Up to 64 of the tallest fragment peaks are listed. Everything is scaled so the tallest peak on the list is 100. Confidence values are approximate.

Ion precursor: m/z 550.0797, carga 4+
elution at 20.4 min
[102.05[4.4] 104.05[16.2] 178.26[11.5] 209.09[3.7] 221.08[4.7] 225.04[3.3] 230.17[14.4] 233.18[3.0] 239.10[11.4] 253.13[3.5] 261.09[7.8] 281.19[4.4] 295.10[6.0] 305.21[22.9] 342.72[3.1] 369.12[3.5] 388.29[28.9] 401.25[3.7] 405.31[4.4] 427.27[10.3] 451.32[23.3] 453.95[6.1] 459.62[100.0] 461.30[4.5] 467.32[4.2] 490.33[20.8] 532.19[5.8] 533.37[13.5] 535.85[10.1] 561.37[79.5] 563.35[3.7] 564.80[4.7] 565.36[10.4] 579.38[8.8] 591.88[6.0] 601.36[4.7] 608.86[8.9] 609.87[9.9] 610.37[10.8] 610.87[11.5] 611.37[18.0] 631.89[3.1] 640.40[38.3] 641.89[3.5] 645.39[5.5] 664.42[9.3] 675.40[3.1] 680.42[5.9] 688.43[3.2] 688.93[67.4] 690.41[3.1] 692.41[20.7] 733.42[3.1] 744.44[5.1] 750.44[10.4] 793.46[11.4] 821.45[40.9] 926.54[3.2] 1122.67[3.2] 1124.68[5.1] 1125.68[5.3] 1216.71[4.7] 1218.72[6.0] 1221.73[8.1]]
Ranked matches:
1) K[TMTpro]GAMEPPK[TMTpro]GNQK[TMTpro] | 0.95
Chemical formula: C78[13C]21H168N20[15N]6O26S; Error: +1.2 ppm; Matched intensity: 65%; Backbone bonds with an ion: 9 of 11; From protein: Myomesin-1 (Myom1, Q62234); Neutral mass: 2196.290 Da; Order taken from the database: K1-G2, G9-N10
Matched peaks:
ion	m/z
y7+++	459.62
b3	561.37
y7++	688.93
b5	821.45
y6++	640.40
y1	451.32
intact tag	305.21
b2	490.33
b4	692.41
immonium M	104.05
a3	533.37
a5	793.46
y4	750.44
y6+++	427.27
y2	579.38
internal ME	261.09
y5++	591.88
y7-NH3++	680.42
a1	405.31
immonium E	102.05
b3++	281.19
internal PPK[TMTpro]GNQ	926.54
y4-NH3	733.42
y6-NH3++	631.89

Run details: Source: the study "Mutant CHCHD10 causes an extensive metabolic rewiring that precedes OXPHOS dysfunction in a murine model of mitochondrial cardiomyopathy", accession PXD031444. The sample is from Mus musculus. The proteins were cleaved with trypsin. Recorded with HCD fragmentation (instrument: Orbitrap Fusion Lumos).